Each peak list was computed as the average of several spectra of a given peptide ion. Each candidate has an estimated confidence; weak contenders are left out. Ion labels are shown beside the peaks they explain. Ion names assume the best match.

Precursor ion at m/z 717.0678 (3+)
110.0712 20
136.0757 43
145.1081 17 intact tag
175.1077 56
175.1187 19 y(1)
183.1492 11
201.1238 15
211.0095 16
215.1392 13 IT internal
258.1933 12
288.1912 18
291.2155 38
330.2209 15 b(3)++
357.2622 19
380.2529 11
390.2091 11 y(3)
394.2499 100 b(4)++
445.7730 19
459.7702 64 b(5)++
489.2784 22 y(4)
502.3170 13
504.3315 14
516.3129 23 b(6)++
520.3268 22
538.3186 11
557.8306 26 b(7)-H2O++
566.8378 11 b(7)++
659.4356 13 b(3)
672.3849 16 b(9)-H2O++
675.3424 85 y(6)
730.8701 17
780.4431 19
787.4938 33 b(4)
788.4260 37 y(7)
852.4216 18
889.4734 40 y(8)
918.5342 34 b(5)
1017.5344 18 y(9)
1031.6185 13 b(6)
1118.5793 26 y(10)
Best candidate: (itraq4)-K(itraq4)IEQMITQTLGEVSQR
Match confidence: 99%
Modifications: an iTRAQ 4-plex tag on the N-terminus and an iTRAQ 4-plex tag on K1
Chemical formula: C86[13C]6H161N25[15N]2O29S
Calculated monoisotopic mass: 2148.1816 Da
Share of listed intensity explained: 62%
Bond coverage: 11 of 15
Order not shown by the fragments: K1-E3, G11-E12, S14-Q15

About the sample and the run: The sample under study is from Plasmodium falciparum. Peptides were fragmented with HCD.